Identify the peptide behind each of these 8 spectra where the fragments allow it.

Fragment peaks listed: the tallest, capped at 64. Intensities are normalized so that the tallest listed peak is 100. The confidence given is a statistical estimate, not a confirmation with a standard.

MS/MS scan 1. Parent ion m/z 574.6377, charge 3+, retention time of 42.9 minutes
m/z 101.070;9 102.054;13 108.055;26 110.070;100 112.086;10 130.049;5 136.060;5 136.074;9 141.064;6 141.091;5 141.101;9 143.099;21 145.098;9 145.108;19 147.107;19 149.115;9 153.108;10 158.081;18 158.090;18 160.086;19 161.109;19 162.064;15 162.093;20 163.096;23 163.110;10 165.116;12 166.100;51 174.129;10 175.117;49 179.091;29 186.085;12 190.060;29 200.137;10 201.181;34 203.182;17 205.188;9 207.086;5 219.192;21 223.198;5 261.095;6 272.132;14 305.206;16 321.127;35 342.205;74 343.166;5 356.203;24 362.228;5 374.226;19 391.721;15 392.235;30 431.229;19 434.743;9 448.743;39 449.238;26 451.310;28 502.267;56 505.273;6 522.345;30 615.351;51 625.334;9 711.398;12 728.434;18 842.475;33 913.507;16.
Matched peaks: [(175.117, "y1 +R"), (431.229, "y4 +AAN"), (502.267, "y5 +A"), (615.351, "y6 +L"), (728.434, "y7 +L"), (842.475, "y8 +N"), (913.507, "y9 +A"), (158.090, "y1-NH3"), (272.132, "y2-NH3"), (343.166, "y3-NH3"), (711.398, "b4-H3PO4"), (356.203, "b4-H3PO4^2"), (391.721, "b5-H3PO4^2"), (448.743, "b6-H3PO4^2"), (110.070, "imm. H"), (112.086, "imm. R-NH3")]
Call: [+304.2054]-SIS[+79.9663]HANLLAAANR, 80%; alternatively [+304.2054]-S[+79.9663]ISHANLLAAANR, 15%

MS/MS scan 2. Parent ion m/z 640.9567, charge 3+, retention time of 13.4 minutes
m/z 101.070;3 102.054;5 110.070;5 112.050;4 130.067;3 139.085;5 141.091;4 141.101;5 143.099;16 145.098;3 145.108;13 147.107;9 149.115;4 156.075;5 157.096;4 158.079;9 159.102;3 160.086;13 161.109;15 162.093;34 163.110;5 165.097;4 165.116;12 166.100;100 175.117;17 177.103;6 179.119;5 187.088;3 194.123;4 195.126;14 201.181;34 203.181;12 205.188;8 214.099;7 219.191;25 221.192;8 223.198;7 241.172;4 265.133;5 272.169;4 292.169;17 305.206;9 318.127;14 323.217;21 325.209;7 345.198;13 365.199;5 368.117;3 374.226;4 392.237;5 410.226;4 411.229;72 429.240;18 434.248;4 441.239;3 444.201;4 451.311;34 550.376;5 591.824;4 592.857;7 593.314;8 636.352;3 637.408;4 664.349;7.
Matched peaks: [(451.311, "y1 +K[+304.2054]"), (550.376, "y2 +V"), (637.408, "y3 +S"), (392.237, "b1 +[+304.2054]-S"), (593.314, "b4 +SGG"), (664.349, "b5 +A"), (636.352, "a5"), (305.206, "intact tag")]
Call: [+304.2054]-SSGGAGS[+79.9663]GS[+79.9663]GDSVK[+304.2054], 85%

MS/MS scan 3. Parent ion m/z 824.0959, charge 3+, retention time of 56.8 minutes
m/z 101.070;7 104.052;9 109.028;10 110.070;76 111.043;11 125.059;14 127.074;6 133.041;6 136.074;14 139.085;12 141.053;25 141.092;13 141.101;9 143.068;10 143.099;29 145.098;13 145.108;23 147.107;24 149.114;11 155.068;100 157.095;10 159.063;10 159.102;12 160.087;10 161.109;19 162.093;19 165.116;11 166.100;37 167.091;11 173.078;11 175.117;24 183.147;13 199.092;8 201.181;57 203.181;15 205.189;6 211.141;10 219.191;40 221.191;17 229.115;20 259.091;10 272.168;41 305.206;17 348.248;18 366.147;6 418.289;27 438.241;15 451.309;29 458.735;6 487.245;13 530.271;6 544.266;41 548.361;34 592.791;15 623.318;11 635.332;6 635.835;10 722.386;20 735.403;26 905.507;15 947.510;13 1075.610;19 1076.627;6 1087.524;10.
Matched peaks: [(175.117, "y1 +R"), (272.168, "y2 +P"), (623.318, "b4"), (722.386, "b5 +V"), (458.735, "b7^2 +HG"), (487.245, "b8^2 +G"), (1087.524, "b9 +N"), (544.266, "b9^2"), (592.791, "b10^2 +P"), (438.241, "y4-H3PO4"), (735.403, "y7-H3PO4"), (905.507, "y9-H3PO4"), (1075.610, "y11-H3PO4"), (366.147, "int. HGGN"), (110.070, "imm. H"), (305.206, "intact tag")]
Call: [+304.2054]-GSSSVHGGNPLGLGLPLSPS[+79.9663]PR, 95%; alternatively [+304.2054]-GSSSVHGGNPLGLGLPLS[+79.9663]PSPR, 5%

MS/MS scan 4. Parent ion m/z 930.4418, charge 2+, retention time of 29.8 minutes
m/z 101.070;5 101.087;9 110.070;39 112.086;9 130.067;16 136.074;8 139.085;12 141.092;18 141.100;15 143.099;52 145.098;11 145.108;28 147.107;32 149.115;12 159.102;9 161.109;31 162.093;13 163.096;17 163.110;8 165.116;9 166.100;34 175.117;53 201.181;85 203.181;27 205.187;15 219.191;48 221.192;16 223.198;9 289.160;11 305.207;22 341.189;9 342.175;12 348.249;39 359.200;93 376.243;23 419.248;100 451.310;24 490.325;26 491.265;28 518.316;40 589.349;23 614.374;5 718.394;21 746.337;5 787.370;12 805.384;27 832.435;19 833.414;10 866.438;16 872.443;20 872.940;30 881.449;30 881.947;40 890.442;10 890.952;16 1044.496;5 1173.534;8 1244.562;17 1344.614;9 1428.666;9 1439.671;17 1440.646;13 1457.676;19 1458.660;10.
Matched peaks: [(175.117, "y1 +R"), (359.200, "y3 +PS"), (419.248, "b1 +[+304.2054]-N"), (518.316, "b2 +V"), (589.349, "b3 +A"), (718.394, "b4 +E"), (832.435, "b5 +N"), (341.189, "y3-H2O"), (342.175, "y3-NH3"), (746.337, "y8-H3PO4"), (1044.496, "y11-H3PO4"), (1173.534, "y12-H3PO4"), (1244.562, "y13-H3PO4"), (490.325, "a2"), (881.449, "precursor-H3PO4^2"), (112.086, "imm. R-NH3"), (305.207, "intact tag"), (881.947, "precursor-H3PO4^2 iso1")]
Call: [+304.2054]-NVAENLASGSSS[+79.9663]PSR, 65%; alternatively [+304.2054]-NVAENLAS[+79.9663]GSSSPSR, 20%; alternatively [+304.2054]-NVAENLASGS[+79.9663]SSPSR, 10%; alternatively [+304.2054]-NVAENLASGSS[+79.9663]SPSR, 5%

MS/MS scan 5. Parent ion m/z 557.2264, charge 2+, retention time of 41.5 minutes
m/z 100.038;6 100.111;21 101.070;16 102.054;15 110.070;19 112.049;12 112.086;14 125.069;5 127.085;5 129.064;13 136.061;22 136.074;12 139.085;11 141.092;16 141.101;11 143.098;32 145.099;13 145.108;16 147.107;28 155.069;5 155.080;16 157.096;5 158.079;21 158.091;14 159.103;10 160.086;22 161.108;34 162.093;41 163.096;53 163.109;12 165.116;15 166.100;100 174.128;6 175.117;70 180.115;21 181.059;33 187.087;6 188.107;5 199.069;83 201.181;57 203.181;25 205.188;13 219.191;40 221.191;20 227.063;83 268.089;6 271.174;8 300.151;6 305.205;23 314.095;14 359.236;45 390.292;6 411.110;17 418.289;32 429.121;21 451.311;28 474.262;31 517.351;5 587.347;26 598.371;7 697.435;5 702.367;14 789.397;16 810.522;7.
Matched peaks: [(175.117, "y1 +R"), (359.236, "y3 +AL"), (474.262, "y4 +D"), (587.347, "y5 +L"), (702.367, "y6 +D"), (789.397, "y7 +S"), (158.091, "y1-NH3"), (271.174, "y2-NH3"), (227.063, "b2-H3PO4"), (314.095, "b3-H3PO4"), (429.121, "b4-H3PO4"), (300.151, "int. LDA"), (112.086, "imm. R-NH3")]
Call: [+42.0106]-S[+79.9663]DSDLDALR, 95%; alternatively [+42.0106]-SDS[+79.9663]DLDALR, 5%

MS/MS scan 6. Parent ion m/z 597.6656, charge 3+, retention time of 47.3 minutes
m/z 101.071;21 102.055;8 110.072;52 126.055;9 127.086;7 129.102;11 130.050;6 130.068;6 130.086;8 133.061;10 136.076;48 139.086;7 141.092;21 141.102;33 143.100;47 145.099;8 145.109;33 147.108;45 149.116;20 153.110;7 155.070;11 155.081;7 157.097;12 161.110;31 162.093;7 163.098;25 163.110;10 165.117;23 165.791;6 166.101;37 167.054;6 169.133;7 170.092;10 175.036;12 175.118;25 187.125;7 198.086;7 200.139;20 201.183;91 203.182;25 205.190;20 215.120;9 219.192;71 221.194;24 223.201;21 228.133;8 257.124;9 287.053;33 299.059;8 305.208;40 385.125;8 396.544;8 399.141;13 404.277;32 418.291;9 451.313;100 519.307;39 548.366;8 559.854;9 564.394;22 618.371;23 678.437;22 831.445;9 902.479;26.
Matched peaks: [(451.313, "y1 +K[+304.2054]"), (564.394, "y2 +I"), (678.437, "y3 +N"), (404.277, "b1 +[+304.2054]-V"), (519.307, "b2 +D"), (618.371, "b3 +V"), (831.445, "b6-H3PO4"), (902.479, "b7-H3PO4"), (305.208, "intact tag")]
Call: [+304.2054]-VDVS[+79.9663]GSAINIK[+304.2054], 55%; alternatively [+304.2054]-VDVSGS[+79.9663]AINIK[+304.2054], 40%

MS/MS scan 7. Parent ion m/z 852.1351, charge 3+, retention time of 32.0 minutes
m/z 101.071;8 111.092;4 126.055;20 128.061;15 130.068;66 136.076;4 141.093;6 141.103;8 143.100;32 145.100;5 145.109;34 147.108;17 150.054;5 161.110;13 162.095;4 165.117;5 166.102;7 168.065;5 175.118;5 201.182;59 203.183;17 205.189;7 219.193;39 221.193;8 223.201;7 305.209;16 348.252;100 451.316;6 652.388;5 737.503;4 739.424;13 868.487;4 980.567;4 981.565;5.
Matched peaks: [(451.316, "y1 +K[+304.2054]"), (652.388, "y3 +SN"), (739.424, "y4 +S"), (980.567, "y6 +LQ"), (737.503, "b1 +[+304.2054]-K[+304.2054]"), (101.071, "imm. Q"), (305.209, "intact tag"), (981.565, "y6 iso1")]
Call: [+304.2054]-K[+304.2054]TS[+79.9663]QNDLVLQSSNK[+304.2054], 65%; alternatively [+304.2054]-K[+304.2054]T[+79.9663]SQNDLVLQSSNK[+304.2054], 25%

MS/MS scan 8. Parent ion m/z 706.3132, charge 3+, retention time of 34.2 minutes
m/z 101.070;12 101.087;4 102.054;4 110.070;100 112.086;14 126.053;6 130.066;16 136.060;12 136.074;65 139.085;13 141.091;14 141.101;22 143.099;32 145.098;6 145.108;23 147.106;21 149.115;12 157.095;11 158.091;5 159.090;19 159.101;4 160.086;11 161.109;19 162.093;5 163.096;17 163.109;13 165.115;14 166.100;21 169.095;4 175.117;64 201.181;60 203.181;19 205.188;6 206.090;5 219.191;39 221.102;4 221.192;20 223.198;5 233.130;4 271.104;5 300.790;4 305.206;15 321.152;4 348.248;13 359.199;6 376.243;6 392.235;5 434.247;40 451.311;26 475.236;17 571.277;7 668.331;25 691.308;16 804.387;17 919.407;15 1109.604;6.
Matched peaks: [(175.117, "y1 +R"), (475.236, "y3 +HY"), (691.308, "y5 +SE"), (804.387, "y6 +L"), (434.247, "b1 +[+304.2054]-E"), (158.091, "y1-NH3"), (321.152, "y2-NH3"), (102.054, "imm. E"), (110.070, "imm. H"), (112.086, "imm. R-NH3"), (136.074, "imm. Y")]
Call: [+304.2054]-EYRSY[+79.9663]DDLSEHYR, 50%; alternatively [+304.2054]-EY[+79.9663]RSYDDLSEHYR, 20%; alternatively [+304.2054]-EYRS[+79.9663]YDDLSEHYR, 15%

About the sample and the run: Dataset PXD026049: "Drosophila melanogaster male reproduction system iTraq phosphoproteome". This one is from Drosophila melanogaster. The study asks how Wolbachia (wMel) infection changes the phosphoproteome of the male reproductive system of Drosophila melanogaster, in relation to spermatogenesis. Male reproductive systems from Wolbachia-infected flies and uninfected (Wolbachia-free) flies were compared in three biological replicates each using iTRAQ labelling and phosphopeptide enrichment. Sample conditions: material: male reproductive system (testis, accessory gland, ejaculatory duct, ejaculatory bulb); extract: TiO2 phosphopeptide enrichment; mixed conditions: Wolbachia wMel-infected and uninfected males, 3 replicates each. Enzyme used for proteolysis: trypsin. Acquisition: HCD on Q Exactive HF.